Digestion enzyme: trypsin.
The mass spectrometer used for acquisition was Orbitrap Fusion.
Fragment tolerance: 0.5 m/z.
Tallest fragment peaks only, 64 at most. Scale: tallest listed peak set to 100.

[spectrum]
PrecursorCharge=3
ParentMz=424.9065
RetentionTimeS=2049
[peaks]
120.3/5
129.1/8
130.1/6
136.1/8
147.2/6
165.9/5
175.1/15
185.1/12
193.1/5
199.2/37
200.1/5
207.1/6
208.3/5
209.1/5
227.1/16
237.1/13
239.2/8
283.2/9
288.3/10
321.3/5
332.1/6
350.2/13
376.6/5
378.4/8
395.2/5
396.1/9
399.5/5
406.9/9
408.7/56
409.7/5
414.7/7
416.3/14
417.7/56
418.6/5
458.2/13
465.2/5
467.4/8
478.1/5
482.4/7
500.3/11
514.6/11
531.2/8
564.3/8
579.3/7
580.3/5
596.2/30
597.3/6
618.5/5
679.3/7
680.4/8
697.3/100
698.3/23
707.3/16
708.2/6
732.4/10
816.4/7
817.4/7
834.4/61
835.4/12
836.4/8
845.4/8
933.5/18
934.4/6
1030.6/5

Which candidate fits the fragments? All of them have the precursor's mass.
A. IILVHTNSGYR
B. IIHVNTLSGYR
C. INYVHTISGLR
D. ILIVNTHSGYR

Option A. Tally of matched b and y ions: 13 for A, 6 for B, 4 for C and 10 for D.

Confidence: confident
Fragment ions: 136.1 is Imm-Y, 175.1 is y1, 199.2 is a2, 227.1 is b2, 395.2 is y3, 396.1 is b7^2, 408.7 is y7-H2O^2, 417.7 is y7^2, 458.2 is y8-H2O^2, 465.2 is y4-NH3, 467.4 is y8^2, 482.4 is y4, 596.2 is y5, 597.3 is y5 13C, 679.3 is y6-H2O, 697.3 is y6, 698.3 is y6 13C, 816.4 is y7-H2O, 834.4 is y7, 835.4 is y7 13C, 933.5 is y8, 934.4 is y8 13C